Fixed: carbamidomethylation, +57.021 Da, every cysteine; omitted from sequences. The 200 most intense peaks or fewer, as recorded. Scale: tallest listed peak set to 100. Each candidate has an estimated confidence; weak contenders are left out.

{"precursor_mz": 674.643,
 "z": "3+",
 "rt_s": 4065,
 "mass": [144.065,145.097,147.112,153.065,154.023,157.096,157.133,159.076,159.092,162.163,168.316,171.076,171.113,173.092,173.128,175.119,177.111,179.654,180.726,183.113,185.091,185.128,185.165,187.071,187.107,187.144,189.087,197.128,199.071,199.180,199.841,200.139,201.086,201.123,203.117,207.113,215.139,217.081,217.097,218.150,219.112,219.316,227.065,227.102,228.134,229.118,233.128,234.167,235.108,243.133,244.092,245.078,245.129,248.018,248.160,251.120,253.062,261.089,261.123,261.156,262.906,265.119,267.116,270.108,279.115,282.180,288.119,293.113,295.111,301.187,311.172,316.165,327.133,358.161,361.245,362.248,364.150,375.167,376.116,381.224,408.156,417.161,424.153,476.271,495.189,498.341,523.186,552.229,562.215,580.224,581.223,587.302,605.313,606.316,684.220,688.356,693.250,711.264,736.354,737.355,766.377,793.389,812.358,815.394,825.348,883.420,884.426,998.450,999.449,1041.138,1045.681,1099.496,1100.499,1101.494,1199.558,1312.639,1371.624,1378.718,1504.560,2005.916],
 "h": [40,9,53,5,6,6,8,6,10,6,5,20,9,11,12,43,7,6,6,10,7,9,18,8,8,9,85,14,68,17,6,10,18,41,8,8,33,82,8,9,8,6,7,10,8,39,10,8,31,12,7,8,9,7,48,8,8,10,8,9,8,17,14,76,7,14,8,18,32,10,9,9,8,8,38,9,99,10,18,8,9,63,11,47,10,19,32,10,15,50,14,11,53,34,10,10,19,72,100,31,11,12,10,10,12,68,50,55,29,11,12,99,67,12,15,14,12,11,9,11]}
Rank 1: DTAEYMIVTDFMEDLTK
Match probability: 0.99
Chemical formula: C88H136N18O32S2
Monoisotopic mass: 2020.9009 Da
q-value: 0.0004
Measured neutral mass: 2020.907 Da
Order not fixed by the main ion series: D1-T2, I7-V8
Assigned peaks:
145.097 internal TA-CO
147.112 y1
173.092 internal TA
173.128 internal VT-CO
183.113 internal VT-H2O
187.144 internal LT-CO
189.087 a2
197.128 internal LT-H2O
199.071 b2-H2O
201.086 internal AE
201.123 internal VT
215.139 internal LT
217.081 b2
227.065 internal ED-H2O
229.118 internal DL
245.078 internal ED
245.129 internal MI
248.160 y2
251.120 internal FM-CO
261.089 internal ME
265.119 internal EY-CO
267.116 internal YM-CO
270.108 b3-H2O
279.115 internal FM
288.119 b3
293.113 internal EY
295.111 internal YM
358.161 internal EDL
361.245 y3
362.248 y3 isotope
364.150 internal AEY
376.116 internal MED
408.156 internal FME
417.161 b4
424.153 internal EYM
476.271 y4
495.189 internal AEYM
523.186 internal DFME
552.229 a5
562.215 b5-H2O
580.224 b5
581.223 b5 isotope
587.302 y5-H2O
605.313 y5
606.316 y5 isotope
693.250 b6-H2O
711.264 b6
736.354 y6
737.355 y6 isotope
883.420 y7
884.426 y7 isotope
998.450 y8
999.449 y8 isotope
1099.496 y9
1100.499 y9 isotope
1101.494 y9 2nd isotope

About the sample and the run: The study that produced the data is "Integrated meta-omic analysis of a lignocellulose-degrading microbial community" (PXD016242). Sample conditions: organism: SEM1b microbial consortium (Ruminiclostridium thermocellum, Coprothermobacter proteolyticus, Methanothermobacter thermautotrophicus and others); material: cells from culture; medium: spruce cellulose medium; time: 18 h. The digestion used trypsin. Which instrument and fragmentation? Q Exactive and HCD.